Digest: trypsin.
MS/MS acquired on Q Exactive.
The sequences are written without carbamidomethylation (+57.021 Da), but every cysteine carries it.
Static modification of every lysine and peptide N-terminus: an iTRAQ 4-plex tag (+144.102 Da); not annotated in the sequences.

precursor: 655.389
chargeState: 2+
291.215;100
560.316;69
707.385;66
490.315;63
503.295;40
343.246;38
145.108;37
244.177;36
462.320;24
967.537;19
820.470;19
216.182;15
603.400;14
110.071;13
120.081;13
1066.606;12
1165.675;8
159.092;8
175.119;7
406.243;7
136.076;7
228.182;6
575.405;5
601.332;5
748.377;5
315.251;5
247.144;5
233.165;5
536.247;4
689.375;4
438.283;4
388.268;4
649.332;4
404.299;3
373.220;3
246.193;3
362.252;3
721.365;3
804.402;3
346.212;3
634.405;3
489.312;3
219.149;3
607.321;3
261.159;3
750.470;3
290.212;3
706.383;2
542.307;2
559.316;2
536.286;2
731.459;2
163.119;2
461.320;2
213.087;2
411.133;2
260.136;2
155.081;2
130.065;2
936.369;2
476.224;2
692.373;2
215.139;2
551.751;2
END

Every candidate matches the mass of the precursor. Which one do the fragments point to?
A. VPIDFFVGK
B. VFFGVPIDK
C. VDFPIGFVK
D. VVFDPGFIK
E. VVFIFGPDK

VVFIFGPDK, listed as E. The matched b and y ions number 3 for A, 4 for B, 3 for C, 8 for D and 13 for E.

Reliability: confident
Fragment assignments: immonium F 120.081 | whole tag 145.108 | GP internal 155.081 | PD internal 213.087 | a1 216.182 | VF-CO internal 219.149 | FI-CO internal 233.165 | b1 244.177 | VF internal 247.144 | FI internal 261.159 | y1 291.215 | a2 315.251 | b2 343.246 | y2 406.243 | a3 462.320 | b3 490.315 | y3 503.295 | y4-H2O 542.307 | y4 560.316 | a4 575.405 | b4 603.400 | y5-H2O 689.375 | y5 707.385 | b5 750.470 | y6 820.470 | y7 967.537 | y8 1066.606